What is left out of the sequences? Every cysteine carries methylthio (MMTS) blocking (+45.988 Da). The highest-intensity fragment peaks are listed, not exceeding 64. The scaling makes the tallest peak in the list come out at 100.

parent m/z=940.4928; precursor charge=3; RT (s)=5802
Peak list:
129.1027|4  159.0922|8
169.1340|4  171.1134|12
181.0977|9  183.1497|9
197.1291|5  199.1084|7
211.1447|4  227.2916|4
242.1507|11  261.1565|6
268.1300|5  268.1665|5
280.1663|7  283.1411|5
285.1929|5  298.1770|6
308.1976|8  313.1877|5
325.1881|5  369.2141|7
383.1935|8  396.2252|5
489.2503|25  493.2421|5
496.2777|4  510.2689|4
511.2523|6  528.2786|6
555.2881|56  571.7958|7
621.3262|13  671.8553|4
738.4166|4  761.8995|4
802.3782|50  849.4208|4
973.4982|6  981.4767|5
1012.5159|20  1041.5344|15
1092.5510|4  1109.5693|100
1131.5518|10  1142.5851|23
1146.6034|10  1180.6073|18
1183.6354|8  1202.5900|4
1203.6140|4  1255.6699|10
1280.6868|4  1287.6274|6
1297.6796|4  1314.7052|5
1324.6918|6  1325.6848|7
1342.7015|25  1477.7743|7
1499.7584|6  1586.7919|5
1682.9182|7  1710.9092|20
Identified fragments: 129.1027 y1-18; 169.1340 internal PV-28; 171.1134 b2; 181.0977 internal PT-18; 183.1497 internal PI-28; 197.1291 internal PV; 199.1084 internal PT; 211.1447 internal PI; 242.1507 b3; 261.1565 y2; 268.1665 internal PVA; 280.1663 internal ISP-18; 285.1929 a4; 298.1770 internal ISP; 308.1976 internal PIP; 313.1877 b4; 325.1881 internal NPI; 369.2141 internal PTVA; 396.2252 b5-18; 489.2503 y4; 510.2689 b6-18; 511.2523 b6-17; 528.2786 b6; 555.2881 y10^2; 621.3262 internal PPIPSE; 738.4166 b8; 802.3782 y7; 1012.5159 y9; 1041.5344 y20^2; 1092.5510 y10-17; 1109.5693 y10; 1142.5851 b12; 1146.6034 y22^2; 1180.6073 y11; 1203.6140 y23^2; 1255.6699 b13; 1314.7052 a14; 1324.6918 b14-18; 1325.6848 b14-17; 1342.7015 b14; 1477.7743 y14; 1682.9182 a18; 1710.9092 b18
Likeliest peptide: IGAATNPIPVADISPTVAPPIPSEPMNK with a sodium ion in place of a proton (+21.982 Da); the site is not settled (0.90)
Observed mass: 2818.457 Da

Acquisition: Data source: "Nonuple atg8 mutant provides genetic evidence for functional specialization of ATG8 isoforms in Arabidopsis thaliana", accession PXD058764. Species sampled: Arabidopsis thaliana. Sample conditions: strain: Col-0; material: seedlings, 7-day-old; extract: streptavidin pull-down of biotinylated proteins, on-bead trypsin digest. Proteins were digested with trypsin. The mass spectrometer used was Orbitrap Exploris 480, with HCD as the fragmentation method.